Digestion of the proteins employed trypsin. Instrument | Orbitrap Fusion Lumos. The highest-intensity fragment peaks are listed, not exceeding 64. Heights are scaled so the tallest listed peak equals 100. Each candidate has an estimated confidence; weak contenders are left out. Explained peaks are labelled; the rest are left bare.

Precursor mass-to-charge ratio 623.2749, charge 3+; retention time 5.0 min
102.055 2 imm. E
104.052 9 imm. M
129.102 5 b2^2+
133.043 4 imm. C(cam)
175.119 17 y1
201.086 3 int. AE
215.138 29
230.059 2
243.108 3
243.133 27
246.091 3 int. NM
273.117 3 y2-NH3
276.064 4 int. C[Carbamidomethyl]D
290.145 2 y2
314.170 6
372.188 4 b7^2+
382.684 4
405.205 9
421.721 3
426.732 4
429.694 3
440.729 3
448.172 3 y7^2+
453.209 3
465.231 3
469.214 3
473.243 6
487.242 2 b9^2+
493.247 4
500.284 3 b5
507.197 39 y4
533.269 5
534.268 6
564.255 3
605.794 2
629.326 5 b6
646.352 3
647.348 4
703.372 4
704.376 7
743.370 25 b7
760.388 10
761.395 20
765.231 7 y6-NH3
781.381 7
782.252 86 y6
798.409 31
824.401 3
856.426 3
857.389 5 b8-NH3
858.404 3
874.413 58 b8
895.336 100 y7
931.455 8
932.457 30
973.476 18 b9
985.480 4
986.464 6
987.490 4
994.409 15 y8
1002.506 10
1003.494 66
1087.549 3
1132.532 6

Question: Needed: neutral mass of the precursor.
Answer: The neutral mass is 1866.803 Da, from (m/z − 1.00728) × 3.

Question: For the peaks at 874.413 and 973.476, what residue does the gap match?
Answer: They sit 99.063 apart, and that matches valine (V) (residue mass 99.068).

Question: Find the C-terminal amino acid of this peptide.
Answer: Arginine [R].

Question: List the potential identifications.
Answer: KKGDAENMVLC[Carbamidomethyl]DGC[Carbamidomethyl]DR
Assignment confidence: 0.99
Likely also present: LEAGNGGLQTER (2+, m/z 622.81): b2 243.133, b3 314.170, y3 405.205, y4 533.269, y5 646.352, y6 703.372, y9 931.455